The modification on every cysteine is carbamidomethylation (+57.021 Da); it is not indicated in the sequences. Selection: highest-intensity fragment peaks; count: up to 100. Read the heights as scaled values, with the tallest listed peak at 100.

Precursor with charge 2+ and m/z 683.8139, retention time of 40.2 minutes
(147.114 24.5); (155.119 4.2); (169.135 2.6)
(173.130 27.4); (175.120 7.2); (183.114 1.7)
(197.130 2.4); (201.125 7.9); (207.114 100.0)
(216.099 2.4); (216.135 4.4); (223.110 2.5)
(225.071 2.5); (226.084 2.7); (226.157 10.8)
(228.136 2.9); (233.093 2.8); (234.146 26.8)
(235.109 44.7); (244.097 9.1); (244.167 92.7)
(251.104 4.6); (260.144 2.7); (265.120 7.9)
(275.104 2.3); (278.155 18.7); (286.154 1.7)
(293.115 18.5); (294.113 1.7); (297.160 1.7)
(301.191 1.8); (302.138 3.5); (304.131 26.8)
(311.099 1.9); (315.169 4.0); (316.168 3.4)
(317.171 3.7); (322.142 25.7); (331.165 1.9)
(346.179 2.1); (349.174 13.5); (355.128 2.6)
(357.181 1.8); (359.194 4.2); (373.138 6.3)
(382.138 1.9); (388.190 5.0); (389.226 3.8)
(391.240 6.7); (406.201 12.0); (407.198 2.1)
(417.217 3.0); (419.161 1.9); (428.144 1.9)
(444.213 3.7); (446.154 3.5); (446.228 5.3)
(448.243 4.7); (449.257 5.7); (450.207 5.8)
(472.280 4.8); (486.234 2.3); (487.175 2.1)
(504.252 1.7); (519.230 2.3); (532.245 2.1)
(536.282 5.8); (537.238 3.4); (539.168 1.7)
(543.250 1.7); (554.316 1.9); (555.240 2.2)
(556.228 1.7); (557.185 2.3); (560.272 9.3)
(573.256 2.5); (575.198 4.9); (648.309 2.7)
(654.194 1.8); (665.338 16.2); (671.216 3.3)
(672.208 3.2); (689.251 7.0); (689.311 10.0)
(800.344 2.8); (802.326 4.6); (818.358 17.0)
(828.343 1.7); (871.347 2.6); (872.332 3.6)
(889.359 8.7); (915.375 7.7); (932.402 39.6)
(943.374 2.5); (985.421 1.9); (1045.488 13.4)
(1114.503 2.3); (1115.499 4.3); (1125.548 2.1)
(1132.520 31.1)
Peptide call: AYSLNEENSDPK
Estimated confidence: 0.99
Modifications: none; Elemental formula: C57H87N15O24; Precursor mass error: +6.1 ppm
Assignments:
m/z 147.114: y1
m/z 173.130: internal SL-CO
m/z 183.114: internal SL-H2O
m/z 201.125: internal SL
m/z 207.114: a2
m/z 223.110: internal YS-CO
m/z 226.157: y2-H2O
m/z 228.136: internal LN
m/z 233.093: internal YS-H2O
m/z 235.109: b2
m/z 244.167: y2
m/z 251.104: internal YS
m/z 297.160: internal SLN-H2O
m/z 304.131: b3-H2O
m/z 315.169: internal SLN
m/z 322.142: b3
m/z 355.128: internal NEE-H2O
m/z 357.181: internal LNE
m/z 359.194: y3
m/z 373.138: internal NEE
m/z 417.217: b4-H2O
m/z 444.213: internal SLNE
m/z 446.154: internal ENSD
m/z 446.228: y4
m/z 532.245: b5-NH3
m/z 543.250: y5-NH3
m/z 560.272: y5
m/z 689.311: y6
m/z 800.344: y7-H2O
m/z 818.358: y7
m/z 915.375: y8-NH3
m/z 932.402: y8
m/z 1045.488: y9
m/z 1114.503: y10-H2O
m/z 1115.499: y10-NH3
m/z 1132.520: y10

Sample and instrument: This sample is of Bombyx mori origin. Conditions of this sample: material: whole animal; time: egg, freshly laid (white); stage: egg. Proteolytic enzyme: trypsin. The peptide ions were fragmented by HCD; the mass spectrometer was Orbitrap Exploris 480.